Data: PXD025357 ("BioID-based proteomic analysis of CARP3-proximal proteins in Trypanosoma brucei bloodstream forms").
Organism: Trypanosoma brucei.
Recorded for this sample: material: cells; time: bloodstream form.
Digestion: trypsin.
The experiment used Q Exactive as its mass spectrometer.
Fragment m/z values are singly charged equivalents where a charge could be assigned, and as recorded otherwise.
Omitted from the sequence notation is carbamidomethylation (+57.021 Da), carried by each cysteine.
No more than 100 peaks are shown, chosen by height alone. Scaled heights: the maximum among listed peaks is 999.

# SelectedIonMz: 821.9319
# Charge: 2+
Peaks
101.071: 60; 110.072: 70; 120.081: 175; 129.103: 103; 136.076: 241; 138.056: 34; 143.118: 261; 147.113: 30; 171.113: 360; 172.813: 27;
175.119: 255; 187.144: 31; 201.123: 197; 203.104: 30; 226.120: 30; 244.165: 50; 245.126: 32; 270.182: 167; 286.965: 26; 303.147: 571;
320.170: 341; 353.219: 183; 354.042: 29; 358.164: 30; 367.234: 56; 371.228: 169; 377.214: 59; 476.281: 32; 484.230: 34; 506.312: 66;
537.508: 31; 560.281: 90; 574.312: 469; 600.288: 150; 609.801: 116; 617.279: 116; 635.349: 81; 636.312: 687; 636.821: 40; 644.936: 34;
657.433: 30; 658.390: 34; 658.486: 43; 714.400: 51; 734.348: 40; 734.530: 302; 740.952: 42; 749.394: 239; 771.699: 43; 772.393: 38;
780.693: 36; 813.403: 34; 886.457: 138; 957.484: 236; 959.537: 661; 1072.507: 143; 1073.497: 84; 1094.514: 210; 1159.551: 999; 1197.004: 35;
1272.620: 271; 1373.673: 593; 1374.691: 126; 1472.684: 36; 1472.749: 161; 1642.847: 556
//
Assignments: [(175.119, "y1 +R"), (506.312, "y4 +AFL"), (635.349, "y5 +E"), (886.457, "y7 +NH"), (957.484, "y8 +A"), (1072.507, "y9 +D"), (1159.551, "y10 +S"), (1272.620, "y11 +L"), (636.821, "y11^2+"), (1373.673, "y12 +T"), (1472.749, "y13 +V"), (171.113, "b2 +AV"), (270.182, "b3 +V"), (371.228, "b4 +T"), (353.219, "b4-18"), (560.281, "b11-18^2+"), (143.118, "a2"), (813.403, "p-17^2+"), (1642.847, "p"), (201.123, "int(VT)"), (110.072, "immonium H"), (120.081, "immonium F")]
Candidate: AVVTLSDANHEAFLR [probable]
Mods: none
Molecular formula: C72H115N21O23
Theoretical neutral mass: 1641.8475 Da
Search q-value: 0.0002
Source protein: Uncharacterized protein (Tb10.389.0720, Q388W4)
Residues: 769-783
Organism: Trypanosoma brucei
Measured neutral mass: 1641.849 Da
Order not shown by the fragments: A1-V2, N9-H10, A12-L14